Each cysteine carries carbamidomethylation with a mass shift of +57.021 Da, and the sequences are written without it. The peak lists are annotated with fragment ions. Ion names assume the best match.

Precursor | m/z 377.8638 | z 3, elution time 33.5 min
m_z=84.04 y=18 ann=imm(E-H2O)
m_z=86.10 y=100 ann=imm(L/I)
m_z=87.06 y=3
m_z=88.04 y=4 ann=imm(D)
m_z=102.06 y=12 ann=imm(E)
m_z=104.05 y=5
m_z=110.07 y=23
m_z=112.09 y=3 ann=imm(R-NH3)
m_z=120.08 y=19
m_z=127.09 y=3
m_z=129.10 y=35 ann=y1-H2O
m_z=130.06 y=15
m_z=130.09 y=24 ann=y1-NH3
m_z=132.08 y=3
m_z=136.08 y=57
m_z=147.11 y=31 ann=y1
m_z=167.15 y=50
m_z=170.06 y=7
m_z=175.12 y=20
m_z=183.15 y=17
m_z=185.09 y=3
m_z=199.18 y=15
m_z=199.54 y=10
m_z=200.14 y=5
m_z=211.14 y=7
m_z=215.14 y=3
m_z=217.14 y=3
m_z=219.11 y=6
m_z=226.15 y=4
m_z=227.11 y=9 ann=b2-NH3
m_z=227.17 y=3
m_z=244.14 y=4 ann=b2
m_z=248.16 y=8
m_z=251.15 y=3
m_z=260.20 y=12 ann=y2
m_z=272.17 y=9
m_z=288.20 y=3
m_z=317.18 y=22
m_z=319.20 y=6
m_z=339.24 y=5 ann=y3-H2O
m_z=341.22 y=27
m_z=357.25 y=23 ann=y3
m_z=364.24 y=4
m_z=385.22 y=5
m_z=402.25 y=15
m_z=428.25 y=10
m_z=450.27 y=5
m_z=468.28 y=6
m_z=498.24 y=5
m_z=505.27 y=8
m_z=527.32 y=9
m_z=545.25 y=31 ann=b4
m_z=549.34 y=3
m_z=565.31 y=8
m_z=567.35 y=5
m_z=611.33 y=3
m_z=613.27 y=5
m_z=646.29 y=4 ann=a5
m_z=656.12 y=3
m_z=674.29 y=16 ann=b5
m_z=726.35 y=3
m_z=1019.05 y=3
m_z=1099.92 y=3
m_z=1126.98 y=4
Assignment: SRWDETPLK (confident, 99%)
Modifications: none | Precursor error: -2.2 ppm | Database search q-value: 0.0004 | Measured neutral mass: 1130.570 Da | Order not shown by the fragments: S1-R2, W3-D4

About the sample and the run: Species: Schistosoma mansoni. The sample: material: esophageal fragment; time: adult, 45 days after mouse infection. Enzyme used for proteolysis: trypsin.